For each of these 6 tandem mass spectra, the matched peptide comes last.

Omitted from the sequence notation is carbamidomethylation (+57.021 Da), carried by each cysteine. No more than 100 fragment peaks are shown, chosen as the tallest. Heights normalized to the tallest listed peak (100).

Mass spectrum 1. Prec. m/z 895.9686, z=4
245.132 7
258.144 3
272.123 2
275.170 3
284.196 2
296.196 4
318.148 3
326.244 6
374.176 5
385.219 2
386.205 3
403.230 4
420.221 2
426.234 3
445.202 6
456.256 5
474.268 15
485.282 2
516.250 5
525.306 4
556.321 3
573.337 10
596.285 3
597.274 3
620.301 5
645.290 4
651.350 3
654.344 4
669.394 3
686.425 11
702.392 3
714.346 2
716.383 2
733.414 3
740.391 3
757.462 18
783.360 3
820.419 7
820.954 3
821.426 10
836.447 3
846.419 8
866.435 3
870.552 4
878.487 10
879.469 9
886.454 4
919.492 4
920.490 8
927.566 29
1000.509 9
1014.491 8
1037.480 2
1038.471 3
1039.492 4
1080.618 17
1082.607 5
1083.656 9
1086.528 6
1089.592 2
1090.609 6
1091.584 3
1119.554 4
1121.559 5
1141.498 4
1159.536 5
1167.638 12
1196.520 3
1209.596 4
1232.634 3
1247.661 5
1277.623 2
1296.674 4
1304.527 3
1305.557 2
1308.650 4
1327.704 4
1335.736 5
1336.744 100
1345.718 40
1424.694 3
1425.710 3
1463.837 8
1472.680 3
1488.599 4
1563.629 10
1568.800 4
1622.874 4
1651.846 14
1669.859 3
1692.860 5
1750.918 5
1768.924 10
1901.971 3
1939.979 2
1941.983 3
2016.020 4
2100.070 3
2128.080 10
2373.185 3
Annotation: 275.170 -> y2 +QK, 403.230 -> y3 +Q, 474.268 -> y4 +A, 573.337 -> y5 +V, 686.425 -> y6 +I, 757.462 -> y7 +A, 870.552 -> y8 +L, 927.566 -> y9 +G, 1083.656 -> y11 +GV, 820.954 -> y17^2, 245.132 -> b2 +MI, 374.176 -> b3 +E, 516.250 -> b5 +AA, 645.290 -> b6 +E, 1159.536 -> b11, 258.144 -> y2-NH3, 385.219 -> y3-H2O, 386.205 -> y3-NH3, 456.256 -> y4-H2O, 669.394 -> y6-NH3, 1622.874 -> y17-H2O, 1424.694 -> b14-NH3, 272.123 -> internal EAA, 284.196 -> internal AIV, 426.234 -> internal PGGTI, 525.306 -> internal PGGTIV
Matches:
1. MIEAAEQSGELKPGGTIVEPTSGNTGVGLAIVAQQK	good, 90%
Explained intensity: 25%; Cleavages seen: 15 of 35; Order not shown by the fragments: M1-I2, Q7-L11, K12-E19, P20-T25, G26-V27, Q35-K36

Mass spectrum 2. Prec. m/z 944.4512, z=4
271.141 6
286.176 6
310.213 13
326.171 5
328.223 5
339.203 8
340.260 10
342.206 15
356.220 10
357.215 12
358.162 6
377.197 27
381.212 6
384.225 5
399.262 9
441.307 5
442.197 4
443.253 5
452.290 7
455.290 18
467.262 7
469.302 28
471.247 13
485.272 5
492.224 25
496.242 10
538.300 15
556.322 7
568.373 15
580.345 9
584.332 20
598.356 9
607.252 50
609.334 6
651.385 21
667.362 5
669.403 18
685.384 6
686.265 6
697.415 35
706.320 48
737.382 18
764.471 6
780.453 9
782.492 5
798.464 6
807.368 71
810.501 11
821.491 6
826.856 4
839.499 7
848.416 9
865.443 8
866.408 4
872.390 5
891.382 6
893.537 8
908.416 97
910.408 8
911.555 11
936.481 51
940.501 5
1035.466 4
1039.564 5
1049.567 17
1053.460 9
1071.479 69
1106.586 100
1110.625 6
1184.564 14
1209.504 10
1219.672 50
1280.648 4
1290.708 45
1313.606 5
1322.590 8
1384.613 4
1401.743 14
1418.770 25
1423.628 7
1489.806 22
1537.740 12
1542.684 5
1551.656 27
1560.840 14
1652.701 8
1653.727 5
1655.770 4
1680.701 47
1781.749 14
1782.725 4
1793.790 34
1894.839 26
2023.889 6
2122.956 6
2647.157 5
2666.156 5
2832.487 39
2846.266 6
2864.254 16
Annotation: 377.197 -> y3 +AMR, 492.224 -> y4 +D, 607.252 -> y5 +D, 706.320 -> y6 +V, 807.368 -> y7 +T, 908.416 -> y8 +T, 1071.479 -> y9 +Y, 1184.564 -> y10 +L, 1313.606 -> y11 +E, 1542.684 -> y13 +ND, 1655.770 -> y14 +I, 2666.156 -> y24, 2864.254 -> y26 +PT, 340.260 -> b3 +IIL, 469.302 -> b4 +E, 568.373 -> b5 +V, 697.415 -> b6 +E, 810.501 -> b7 +I, 891.382 -> y8-NH3, 1053.460 -> y9-H2O, 2846.266 -> y26-H2O, 1423.628 -> y26-H2O^2, 893.537 -> b8-H2O, 441.307 -> a4, 356.220 -> internal ILE, 358.162 -> internal EVE, 442.197 -> internal PTGGE, 443.253 -> internal VEIT, 455.290 -> internal ILEV, 471.247 -> internal LEVE
Matches:
1. IILEVEITPTGGEEDGVTHEINDELYTTVDDAMR	firm, 99%
Explained intensity: 40%; Cleavages seen: 18 of 33; Order not shown by the fragments: P9-T10, G11-E20, N22-D23, A32-R34

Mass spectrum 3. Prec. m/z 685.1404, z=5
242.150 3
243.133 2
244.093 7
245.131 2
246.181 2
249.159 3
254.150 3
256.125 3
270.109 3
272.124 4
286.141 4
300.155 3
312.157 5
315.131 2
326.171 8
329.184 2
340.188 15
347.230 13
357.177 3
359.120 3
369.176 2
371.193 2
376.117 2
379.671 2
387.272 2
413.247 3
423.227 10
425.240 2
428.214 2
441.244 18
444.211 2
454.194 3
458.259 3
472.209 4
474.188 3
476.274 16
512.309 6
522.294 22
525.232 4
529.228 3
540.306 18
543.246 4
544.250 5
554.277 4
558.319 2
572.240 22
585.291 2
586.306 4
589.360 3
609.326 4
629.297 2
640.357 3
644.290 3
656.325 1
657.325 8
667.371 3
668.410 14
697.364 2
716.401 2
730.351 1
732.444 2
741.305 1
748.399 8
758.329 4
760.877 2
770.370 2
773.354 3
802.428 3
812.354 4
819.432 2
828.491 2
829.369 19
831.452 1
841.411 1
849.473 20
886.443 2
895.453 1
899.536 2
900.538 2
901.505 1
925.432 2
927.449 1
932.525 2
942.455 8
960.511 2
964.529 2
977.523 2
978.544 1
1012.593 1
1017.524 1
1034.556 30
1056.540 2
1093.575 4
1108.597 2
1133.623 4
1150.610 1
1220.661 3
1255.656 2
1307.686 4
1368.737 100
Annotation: 246.181 -> y2 +VK, 347.230 -> y3 +T, 476.274 -> y4 +E, 589.360 -> y5 +I, 849.473 -> y7 +YP, 425.240 -> y7^2, 977.523 -> y8 +Q, 1034.556 -> y9 +G, 1133.623 -> y10 +V, 1220.661 -> y11 +S, 1307.686 -> y12 +S, 272.124 -> b3 +AEA, 474.188 -> b5 +SD, 644.290 -> b7 +VA, 758.329 -> b8 +N, 829.369 -> b9 +A, 942.455 -> b10 +I, 458.259 -> y4-H2O, 831.452 -> y7-H2O, 960.511 -> y8-NH3, 1017.524 -> y9-NH3, 741.305 -> b8-NH3, 812.354 -> b9-NH3, 925.432 -> b10-NH3, 244.093 -> internal DGA, 286.141 -> internal DVA, 315.131 -> internal GADA, 340.188 -> internal PIE, 357.177 -> internal LDGA, 359.120 -> internal DGAD, 540.306 -> internal PIETV
Matches:
1. AEASDVANAILDGADAVMLSAESSVGQYPIETVK	good, 90%
Explained intensity: 37%; Cleavages seen: 16 of 33; Order not shown by the fragments: A1-A3, S4-D5, V6-A7, L11-E22, Y28-P29, V33-K34

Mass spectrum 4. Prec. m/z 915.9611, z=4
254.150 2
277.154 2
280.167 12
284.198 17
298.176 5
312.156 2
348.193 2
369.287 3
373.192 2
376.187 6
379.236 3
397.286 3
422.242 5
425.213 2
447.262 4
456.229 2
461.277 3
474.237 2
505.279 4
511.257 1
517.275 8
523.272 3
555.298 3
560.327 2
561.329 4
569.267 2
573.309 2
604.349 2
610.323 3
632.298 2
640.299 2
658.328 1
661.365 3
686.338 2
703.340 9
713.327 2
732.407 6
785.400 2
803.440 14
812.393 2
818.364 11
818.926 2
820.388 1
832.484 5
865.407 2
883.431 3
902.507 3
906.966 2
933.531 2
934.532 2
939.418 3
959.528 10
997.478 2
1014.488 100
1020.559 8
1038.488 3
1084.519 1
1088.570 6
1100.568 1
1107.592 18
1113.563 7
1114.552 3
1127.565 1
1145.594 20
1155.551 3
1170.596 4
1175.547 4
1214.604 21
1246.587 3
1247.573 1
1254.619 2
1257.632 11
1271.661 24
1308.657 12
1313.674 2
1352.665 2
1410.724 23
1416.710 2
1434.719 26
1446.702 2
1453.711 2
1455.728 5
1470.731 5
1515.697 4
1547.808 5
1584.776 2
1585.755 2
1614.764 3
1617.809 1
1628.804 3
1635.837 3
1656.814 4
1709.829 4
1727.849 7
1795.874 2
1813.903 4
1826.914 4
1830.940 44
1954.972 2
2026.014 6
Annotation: 517.275 -> y5, 632.298 -> y6 +D, 703.340 -> y7 +A, 818.364 -> y8 +D, 1014.488 -> y10 +PV, 1113.563 -> y11 +V, 1214.604 -> y12 +T, 1313.674 -> y13 +V, 1410.724 -> y14 +P, 1635.837 -> y16 +PQ, 373.192 -> b3 +IVC, 474.237 -> b4 +T, 573.309 -> b5 +V, 1470.731 -> b14, 1656.814 -> b15 +W, 1727.849 -> b16 +A, 1826.914 -> b17 +V, 1954.972 -> b19 +AG, 2026.014 -> b20 +A, 456.229 -> b4-H2O, 555.298 -> b5-H2O, 1453.711 -> b14-NH3, 820.388 -> b15-NH3^2, 1709.829 -> b16-H2O, 1628.804 -> a15, 280.167 -> internal PVT-H2O, 298.176 -> internal PVT, 312.156 -> internal PVD, 422.242 -> internal PQPV
Matches:
1. IVCTVTGNGLKDPDWAVAGAPQPVTVPVDADAAAER	firm, 99%
Explained intensity: 41%; Cleavages seen: 18 of 35; Order not shown by the fragments: I1-C3, T6-D14, A18-G19, P21-Q22, P27-V28, A32-R36

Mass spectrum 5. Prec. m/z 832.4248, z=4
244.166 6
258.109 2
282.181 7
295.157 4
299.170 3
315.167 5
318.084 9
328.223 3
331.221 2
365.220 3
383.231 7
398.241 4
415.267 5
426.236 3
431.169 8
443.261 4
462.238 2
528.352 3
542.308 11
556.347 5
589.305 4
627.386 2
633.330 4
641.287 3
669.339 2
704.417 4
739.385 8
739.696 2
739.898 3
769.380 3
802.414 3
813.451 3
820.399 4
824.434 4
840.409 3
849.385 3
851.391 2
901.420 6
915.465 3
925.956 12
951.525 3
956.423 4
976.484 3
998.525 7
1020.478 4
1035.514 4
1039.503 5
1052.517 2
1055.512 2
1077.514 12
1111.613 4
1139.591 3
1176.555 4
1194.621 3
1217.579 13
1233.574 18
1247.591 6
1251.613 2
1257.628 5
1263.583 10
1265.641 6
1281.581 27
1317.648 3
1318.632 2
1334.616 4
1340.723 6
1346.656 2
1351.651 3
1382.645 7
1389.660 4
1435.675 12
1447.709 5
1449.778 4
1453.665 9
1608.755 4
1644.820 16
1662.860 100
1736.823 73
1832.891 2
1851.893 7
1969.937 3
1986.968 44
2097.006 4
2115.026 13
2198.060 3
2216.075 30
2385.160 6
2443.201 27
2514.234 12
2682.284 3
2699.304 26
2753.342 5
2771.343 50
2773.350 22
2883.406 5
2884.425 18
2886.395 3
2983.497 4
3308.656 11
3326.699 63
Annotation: 331.221 -> y2 +RR, 589.305 -> y4 +EE, 295.157 -> y4^2, 1317.648 -> y11, 1608.755 -> y13 +YQ, 840.409 -> y14^2 +A, 1736.823 -> y15 +G, 1986.968 -> y17 +HI, 2115.026 -> y18 +Q, 2216.075 -> y19 +T, 2443.201 -> y22 +GGI, 2514.234 -> y23 +A, 1257.628 -> y23^2, 2771.343 -> y26 +AGE, 2884.425 -> y27 +I, 2983.497 -> y28 +V, 443.261 -> b4, 556.347 -> b5 +I, 627.386 -> b6 +A, 813.451 -> b8 +GE, 998.525 -> b11 +AGG, 1111.613 -> b12 +I, 1340.723 -> b14 +TQ, 739.385 -> b15^2 +H, 1832.891 -> y16-NH3, 1969.937 -> y17-NH3, 2097.006 -> y18-H2O, 2198.060 -> y19-H2O, 2682.284 -> y25-H2O, 2753.342 -> y26-H2O, 426.236 -> b4-NH3, 415.267 -> a4, 528.352 -> a5, 3326.699 -> p, 258.109 -> internal AGE, 299.170 -> internal QVA, 315.167 -> internal TNV, 398.241 -> internal NVIA, 462.238 -> internal AYQV
Matches:
1. KTNVIAGEAGGITQHIGAYQVATEVNDEERR	firm, 99%
Explained intensity: 48%; Cleavages seen: 17 of 30; Order not shown by the fragments: K1-N3, G7-E8, Y19-Q20, V21-D27

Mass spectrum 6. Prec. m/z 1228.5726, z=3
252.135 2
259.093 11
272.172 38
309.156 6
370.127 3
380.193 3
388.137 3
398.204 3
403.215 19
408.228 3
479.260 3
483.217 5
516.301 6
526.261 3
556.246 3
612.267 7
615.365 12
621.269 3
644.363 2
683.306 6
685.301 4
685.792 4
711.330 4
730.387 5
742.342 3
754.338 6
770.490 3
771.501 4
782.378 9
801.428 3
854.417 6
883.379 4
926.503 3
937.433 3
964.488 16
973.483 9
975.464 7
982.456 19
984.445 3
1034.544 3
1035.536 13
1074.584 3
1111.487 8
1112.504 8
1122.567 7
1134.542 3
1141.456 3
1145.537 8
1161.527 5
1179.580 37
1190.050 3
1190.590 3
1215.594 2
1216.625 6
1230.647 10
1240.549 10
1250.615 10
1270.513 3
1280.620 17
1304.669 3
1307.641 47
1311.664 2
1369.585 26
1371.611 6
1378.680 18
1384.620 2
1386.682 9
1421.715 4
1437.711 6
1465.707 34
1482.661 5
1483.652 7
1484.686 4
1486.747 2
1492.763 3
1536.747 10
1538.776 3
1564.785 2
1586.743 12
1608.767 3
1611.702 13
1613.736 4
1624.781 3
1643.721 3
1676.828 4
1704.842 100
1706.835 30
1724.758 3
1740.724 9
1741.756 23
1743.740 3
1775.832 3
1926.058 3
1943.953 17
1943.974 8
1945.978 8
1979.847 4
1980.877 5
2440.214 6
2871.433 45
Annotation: 272.172 -> y2 +PR, 403.215 -> y3 +M, 516.301 -> y4 +L, 615.365 -> y5 +V, 730.387 -> y6 +D, 801.428 -> y7 +A, 964.488 -> y8 +Y, 1035.536 -> y9 +A, 1122.567 -> y10 +S, 1179.580 -> y11 +G, 1250.615 -> y12 +A, 1307.641 -> y13 +G, 1378.680 -> y14 +A, 1465.707 -> y15 +S, 1536.747 -> y16 +A, 1704.842 -> y18 +PA, 1943.974 -> y21 +PAA, 711.330 -> b6, 782.378 -> b7 +A, 982.456 -> b9 +AE, 1111.487 -> b10 +E, 1240.549 -> b11 +E, 1369.585 -> b12 +E, 1482.661 -> b13 +L, 1611.702 -> b14 +E, 1740.724 -> b15 +E, 1979.847 -> b18 +PAA, 259.093 -> internal EE, 370.127 -> internal EEE-H2O, 388.137 -> internal EEE, 398.204 -> internal PAASA, 479.260 -> internal PAAPAA, 483.217 -> internal PQQE, 612.267 -> internal PQQEE, 1483.652 -> b13 M+1
Matches:
1. VPQQEEAAEEEELEEPAAPAASAGAGSAYADVLMPR	firm, 99%
Explained intensity: 58%; Cleavages seen: 25 of 35; Order not shown by the fragments: V1-E6, A8-E9, P16-A18, P19-A20, P35-R36

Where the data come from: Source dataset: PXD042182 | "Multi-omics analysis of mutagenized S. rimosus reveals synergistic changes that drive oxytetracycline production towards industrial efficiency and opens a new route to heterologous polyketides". Organism: Streptomyces rimosus subsp. rimosus. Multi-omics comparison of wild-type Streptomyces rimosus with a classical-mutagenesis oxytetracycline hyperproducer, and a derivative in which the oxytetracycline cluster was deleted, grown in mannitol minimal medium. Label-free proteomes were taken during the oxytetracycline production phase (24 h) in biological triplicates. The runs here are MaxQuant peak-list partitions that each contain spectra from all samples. Proteins were subjected to digestion with trypsin. MS instrument: Q Exactive HF. Note that fragments of known charge are reported as if singly charged.